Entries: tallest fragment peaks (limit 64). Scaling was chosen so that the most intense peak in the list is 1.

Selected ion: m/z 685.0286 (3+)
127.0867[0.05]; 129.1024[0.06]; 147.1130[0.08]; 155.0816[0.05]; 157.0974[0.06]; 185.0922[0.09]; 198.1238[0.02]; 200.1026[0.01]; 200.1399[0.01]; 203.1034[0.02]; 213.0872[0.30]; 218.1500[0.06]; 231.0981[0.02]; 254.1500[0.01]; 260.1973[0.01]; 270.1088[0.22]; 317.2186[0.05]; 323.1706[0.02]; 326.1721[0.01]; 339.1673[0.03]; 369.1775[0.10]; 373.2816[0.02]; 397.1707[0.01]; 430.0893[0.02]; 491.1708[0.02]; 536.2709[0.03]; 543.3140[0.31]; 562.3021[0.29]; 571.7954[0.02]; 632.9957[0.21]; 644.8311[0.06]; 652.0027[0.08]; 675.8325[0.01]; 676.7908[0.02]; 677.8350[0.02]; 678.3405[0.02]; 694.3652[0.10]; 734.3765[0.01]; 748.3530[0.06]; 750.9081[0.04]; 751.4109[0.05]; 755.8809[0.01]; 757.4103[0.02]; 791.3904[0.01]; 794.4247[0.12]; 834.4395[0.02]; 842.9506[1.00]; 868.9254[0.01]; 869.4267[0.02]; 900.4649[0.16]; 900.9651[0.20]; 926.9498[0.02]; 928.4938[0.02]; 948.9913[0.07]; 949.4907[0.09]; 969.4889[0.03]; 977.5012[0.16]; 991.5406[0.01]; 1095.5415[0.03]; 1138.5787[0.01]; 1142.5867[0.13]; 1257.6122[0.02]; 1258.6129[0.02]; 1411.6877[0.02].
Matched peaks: 127.0867 [int GP-CO], 129.1024 [a2], 147.1130 [y1], 155.0816 [int GP], 157.0974 [b2], 185.0922 [int PS], 200.1399 [y2-H2O], 213.0872 [int PD], 218.1500 [y2], 254.1500 [b3], 270.1088 [int GPD], 317.2186 [y3], 326.1721 [int PEV], 369.1775 [b4], 397.1707 [int PDPS], 543.3140 [y5], 632.9957 [y17³⁺], 644.8311 [y11²⁺], 652.0027 [y18³⁺], 694.3652 [y12²⁺], 750.9081 [y13²⁺], 751.4109 [y13²⁺ 13C], 755.8809 [b14²⁺], 757.4103 [y7], 794.4247 [y14²⁺], 834.4395 [y15-NH3²⁺], 842.9506 [y15²⁺], 868.9254 [b16²⁺], 869.4267 [b16²⁺ 13C], 900.4649 [y16²⁺], 900.9651 [y16²⁺ 13C], 948.9913 [y17²⁺], 949.4907 [y17²⁺ 13C], 969.4889 [y9], 977.5012 [y18²⁺]
Proposed sequence: VGPDPSLVYRPDVDPEVAK [99%]
PTMs: none | Theoretical neutral mass: 2052.0528 Da | Precursor mass error: +5.5 ppm | Cleavages seen: 14 of 18 | From protein: Inositol oxygenase (MIOX, Q9UGB7) | Residues: 5-23 | Protein's organism: Homo sapiens | Residues the ladder does not order: Y9-R10, P11-D12, V13-D14, P15-E16

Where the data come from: The sample derives from Homo sapiens. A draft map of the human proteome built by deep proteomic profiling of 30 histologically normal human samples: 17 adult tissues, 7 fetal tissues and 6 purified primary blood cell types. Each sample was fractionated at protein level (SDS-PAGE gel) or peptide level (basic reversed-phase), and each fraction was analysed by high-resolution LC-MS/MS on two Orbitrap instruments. The sample: clinical group: histologically normal; time: adult; material: kidney; extract: basic reversed-phase peptide fractionation; method: basic reversed-phase fractionation, LTQ Orbitrap Velos; fraction: 05. Acquired with HCD fragmentation.